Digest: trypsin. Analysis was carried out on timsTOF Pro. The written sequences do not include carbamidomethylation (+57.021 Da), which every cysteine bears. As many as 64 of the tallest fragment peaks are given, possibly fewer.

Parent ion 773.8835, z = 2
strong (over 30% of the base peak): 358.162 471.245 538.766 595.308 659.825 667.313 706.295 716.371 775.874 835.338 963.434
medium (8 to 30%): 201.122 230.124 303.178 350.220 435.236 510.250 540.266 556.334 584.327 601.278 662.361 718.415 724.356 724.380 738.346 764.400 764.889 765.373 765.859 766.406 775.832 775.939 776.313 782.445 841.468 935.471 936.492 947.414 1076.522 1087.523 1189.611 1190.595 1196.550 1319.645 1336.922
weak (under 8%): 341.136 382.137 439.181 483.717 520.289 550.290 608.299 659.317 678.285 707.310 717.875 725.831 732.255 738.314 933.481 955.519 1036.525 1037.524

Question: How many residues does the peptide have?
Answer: Residues: 12.

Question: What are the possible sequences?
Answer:
  DIELLKENCEQR, probability 99%

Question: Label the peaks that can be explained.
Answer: 303.178: y2, 706.295: y5, 835.338: y6, 963.434: y7, 1076.522: y8, 538.766: y8²⁺, 1189.611: y9, 595.308: y9²⁺, 659.825: y10²⁺, 716.371: y11²⁺, 358.162: b3, 471.245: b4, 584.327: b5, 841.468: b7, 955.519: b8, 201.122: a2, 556.334: a5, 765.373: precursor-NH3²⁺